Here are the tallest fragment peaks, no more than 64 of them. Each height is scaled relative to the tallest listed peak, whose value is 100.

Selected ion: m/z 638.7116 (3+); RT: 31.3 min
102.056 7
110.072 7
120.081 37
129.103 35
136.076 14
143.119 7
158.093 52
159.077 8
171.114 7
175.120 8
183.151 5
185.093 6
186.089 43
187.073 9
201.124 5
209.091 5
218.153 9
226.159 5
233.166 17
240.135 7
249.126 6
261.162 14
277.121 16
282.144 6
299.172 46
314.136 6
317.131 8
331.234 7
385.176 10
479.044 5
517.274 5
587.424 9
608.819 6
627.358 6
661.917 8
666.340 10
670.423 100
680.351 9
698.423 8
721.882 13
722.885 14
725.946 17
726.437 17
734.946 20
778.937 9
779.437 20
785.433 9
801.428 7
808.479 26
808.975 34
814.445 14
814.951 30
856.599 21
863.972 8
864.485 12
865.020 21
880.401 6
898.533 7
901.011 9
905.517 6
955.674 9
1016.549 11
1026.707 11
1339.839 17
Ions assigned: 218.15 = y2, 331.23 = y3, 587.42 = y5, 856.60 = y8, 955.67 = y9, 1026.71 = y10, 1339.84 = y13, 670.42 = y13(2+), 734.95 = y14(2+), 808.48 = y15(2+), 865.02 = y16(2+), 186.09 = b2, 299.17 = b3, 129.10 = y1-H2O, 201.12 = y2-NH3, 661.92 = y13-NH3(2+), 725.95 = y14-H2O(2+), 726.44 = y14-NH3(2+), 282.14 = b3-NH3, 158.09 = a2, 143.12 = internal AV-CO, 171.11 = internal AV, 185.09 = internal PS, 233.17 = internal LF-CO, 249.13 = internal FE-CO, 261.16 = internal LF, 277.12 = internal FE, 314.14 = internal EPS, 385.18 = internal PSEA, 102.06 = imm(E), 120.08 = imm(F), 808.98 = y15(2+) isotope
Hits: {"NALFEPSEAVGIVKKIAK": 0.99}
Error: +7.5 ppm
Share of listed intensity explained: 68%
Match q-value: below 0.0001
Source protein: Large ribosomal subunit protein uL1 (rplA, A0A8S0X3I8)
Position in protein: 18-35
Species: Acididesulfobacillus acetoxydans
Precursor neutral mass: 1913.113 Da
Order not shown by the fragments: N1-A2, P6-E8, G11-V13, A17-K18

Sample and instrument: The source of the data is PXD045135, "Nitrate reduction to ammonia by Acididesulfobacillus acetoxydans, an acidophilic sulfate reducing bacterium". The origin of the sample is Acididesulfobacillus acetoxydans. Peptides were generated by digestion with trypsin. Mass spectrometer: Orbitrap Exploris 480. Fragmentation method: HCD.